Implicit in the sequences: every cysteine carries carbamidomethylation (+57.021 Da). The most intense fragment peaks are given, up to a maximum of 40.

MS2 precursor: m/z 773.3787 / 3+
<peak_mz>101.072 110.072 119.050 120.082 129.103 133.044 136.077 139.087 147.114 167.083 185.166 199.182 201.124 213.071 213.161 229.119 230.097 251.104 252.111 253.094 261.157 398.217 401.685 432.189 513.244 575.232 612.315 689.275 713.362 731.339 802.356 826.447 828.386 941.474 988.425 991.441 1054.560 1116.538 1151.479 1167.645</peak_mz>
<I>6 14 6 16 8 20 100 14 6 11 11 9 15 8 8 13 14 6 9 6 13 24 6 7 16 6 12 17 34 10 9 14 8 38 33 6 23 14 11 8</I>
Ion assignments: 136.08 [imm Y], 941.47 [y8], 713.36 [y6], 988.43 [b9], 398.22 [y3], 1054.56 [y9], 133.04 [a1], 689.28 [b6], 513.24 [y4], 201.12 [TV internal], 230.10 [a2], 110.07 [imm H], 826.45 [y7], 229.12 [ID internal], 261.16 [y2], 612.32 [y5], 1151.48 [b10], 802.36 [b7], 252.11 [HN internal], 129.10 [y1-H2O], 1167.65 [y10], 432.19 [PGYN internal], 147.11 [y1], 575.23 [b5], 253.09 [DH internal]
Best match: CPPGYNIADYLIDITVDHNK, 99%
Modifications: only the fixed ones
Precursor error: +4.0 ppm
Share of listed intensity explained: 78%
Cleavages seen: 14 of 19
Protein match: ATP-dependent permease (ADP1, A0A1D8PT53)
Protein positions: 627-646
Protein's organism: Candida albicans
Residues the ladder does not order: C1-Y5, A8-D9

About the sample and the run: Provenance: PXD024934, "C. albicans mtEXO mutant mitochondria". Derived from Candida albicans. Experimental condition: material: isolated mitochondria; extract: FASP trypsin digest. The proteins underwent trypsin digestion. These are HCD spectra acquired on LTQ Orbitrap Elite.